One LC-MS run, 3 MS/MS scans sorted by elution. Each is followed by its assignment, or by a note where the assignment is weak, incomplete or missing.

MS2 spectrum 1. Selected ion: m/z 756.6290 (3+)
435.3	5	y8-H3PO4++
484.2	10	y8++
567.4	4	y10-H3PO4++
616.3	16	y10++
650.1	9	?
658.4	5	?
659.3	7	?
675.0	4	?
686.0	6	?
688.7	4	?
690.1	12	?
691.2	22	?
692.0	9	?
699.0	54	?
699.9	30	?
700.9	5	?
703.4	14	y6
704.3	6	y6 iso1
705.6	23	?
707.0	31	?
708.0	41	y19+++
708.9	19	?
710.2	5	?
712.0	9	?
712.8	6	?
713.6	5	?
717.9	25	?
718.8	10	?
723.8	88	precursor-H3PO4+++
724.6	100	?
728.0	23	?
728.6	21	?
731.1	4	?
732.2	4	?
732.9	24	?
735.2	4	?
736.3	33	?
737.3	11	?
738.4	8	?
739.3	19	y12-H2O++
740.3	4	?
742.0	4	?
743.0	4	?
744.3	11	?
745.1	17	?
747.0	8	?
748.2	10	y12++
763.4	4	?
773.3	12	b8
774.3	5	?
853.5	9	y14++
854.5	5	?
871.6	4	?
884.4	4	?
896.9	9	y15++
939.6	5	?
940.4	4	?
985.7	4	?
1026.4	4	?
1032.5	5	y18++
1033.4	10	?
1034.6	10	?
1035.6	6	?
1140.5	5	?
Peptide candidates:
- M[Oxidation]GPSSSPIPS[Phospho]PS[Phospho]PS[Phospho]PTDSKR (prob. 75%)
- M[Oxidation]GPSSS[Phospho]PIPSPS[Phospho]PS[Phospho]PTDSKR (prob. 10%)
- M[Oxidation]GPSSSPIPS[Phospho]PS[Phospho]PSPTDS[Phospho]KR (prob. 5%)
The doubt is over which residue is modified.

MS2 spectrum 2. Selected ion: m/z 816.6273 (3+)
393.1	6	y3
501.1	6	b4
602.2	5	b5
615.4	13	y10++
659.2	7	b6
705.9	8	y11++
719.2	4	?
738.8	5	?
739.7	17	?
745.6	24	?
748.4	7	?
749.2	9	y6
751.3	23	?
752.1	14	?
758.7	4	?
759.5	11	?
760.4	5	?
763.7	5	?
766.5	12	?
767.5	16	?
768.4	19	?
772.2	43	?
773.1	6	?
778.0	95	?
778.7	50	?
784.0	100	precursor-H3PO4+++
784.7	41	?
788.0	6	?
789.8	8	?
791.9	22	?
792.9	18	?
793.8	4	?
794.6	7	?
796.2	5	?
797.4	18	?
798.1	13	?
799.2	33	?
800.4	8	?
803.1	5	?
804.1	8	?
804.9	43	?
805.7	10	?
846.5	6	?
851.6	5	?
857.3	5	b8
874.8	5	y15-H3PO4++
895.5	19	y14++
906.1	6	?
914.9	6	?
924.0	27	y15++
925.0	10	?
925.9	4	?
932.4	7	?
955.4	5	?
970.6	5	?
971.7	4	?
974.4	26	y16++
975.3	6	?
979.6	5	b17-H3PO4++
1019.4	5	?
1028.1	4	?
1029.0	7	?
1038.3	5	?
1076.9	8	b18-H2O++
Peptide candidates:
- EENQTGPTT[Phospho]T[Phospho]PS[Phospho]DTQDLDMK (prob. 35%)
- EENQTGPTT[Phospho]T[Phospho]PSDT[Phospho]QDLDMK (prob. 25%)
- EENQTGPTTT[Phospho]PS[Phospho]DT[Phospho]QDLDMK (prob. 10%)
- EENQTGPT[Phospho]TT[Phospho]PS[Phospho]DTQDLDMK (prob. 5%)
The doubt is over which residue is modified.

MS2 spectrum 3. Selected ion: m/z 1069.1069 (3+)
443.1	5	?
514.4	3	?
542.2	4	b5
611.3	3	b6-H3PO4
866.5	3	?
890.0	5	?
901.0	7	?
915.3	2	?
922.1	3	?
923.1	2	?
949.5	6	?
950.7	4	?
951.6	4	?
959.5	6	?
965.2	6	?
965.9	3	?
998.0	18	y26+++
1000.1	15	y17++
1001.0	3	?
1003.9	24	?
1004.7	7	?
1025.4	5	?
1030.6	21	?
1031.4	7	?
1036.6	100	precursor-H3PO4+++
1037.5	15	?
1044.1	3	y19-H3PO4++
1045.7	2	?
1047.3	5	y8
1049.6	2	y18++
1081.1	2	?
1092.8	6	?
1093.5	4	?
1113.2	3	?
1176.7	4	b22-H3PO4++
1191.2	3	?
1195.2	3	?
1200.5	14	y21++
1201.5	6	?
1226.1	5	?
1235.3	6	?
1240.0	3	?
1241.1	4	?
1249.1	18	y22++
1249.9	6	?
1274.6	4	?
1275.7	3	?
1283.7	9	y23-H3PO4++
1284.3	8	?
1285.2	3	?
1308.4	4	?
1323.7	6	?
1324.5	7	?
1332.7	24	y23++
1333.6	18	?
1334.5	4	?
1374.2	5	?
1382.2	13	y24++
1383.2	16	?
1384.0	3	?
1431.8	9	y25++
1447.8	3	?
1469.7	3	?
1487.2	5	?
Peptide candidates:
- TLEVVS[Phospho]PSQSVTGSAGHT[Phospho]PYYQS[Phospho]PTDEK (prob. 40%)
- TLEVVS[Phospho]PSQSVTGS[Phospho]AGHTPYYQS[Phospho]PTDEK (prob. 30%)
- TLEVVS[Phospho]PSQSVT[Phospho]GSAGHTPYYQS[Phospho]PTDEK (prob. 5%)
The doubt is over which residue is modified.

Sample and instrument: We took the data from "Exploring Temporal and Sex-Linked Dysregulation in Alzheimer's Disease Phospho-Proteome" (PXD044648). Organism of origin: Mus musculus. Hippocampus lysed in 2% SDS with protease/phosphatase inhibitors, FASP digestion with LysC/trypsin, C18 desalting, TiO2 phosphopeptide enrichment; 300 ng injected, randomized; NanoAcquity UPLC with Orbitrap Elite LC-MS/MS. Recorded for this sample: material: hippocampus; time: 9 months of age; extract: TiO2-enriched phosphopeptides. Digestion of the proteins employed trypsin. Data were collected with CID fragmentation on LTQ Orbitrap Elite. Low-resolution MS/MS; allow 0.5 m/z on fragment masses.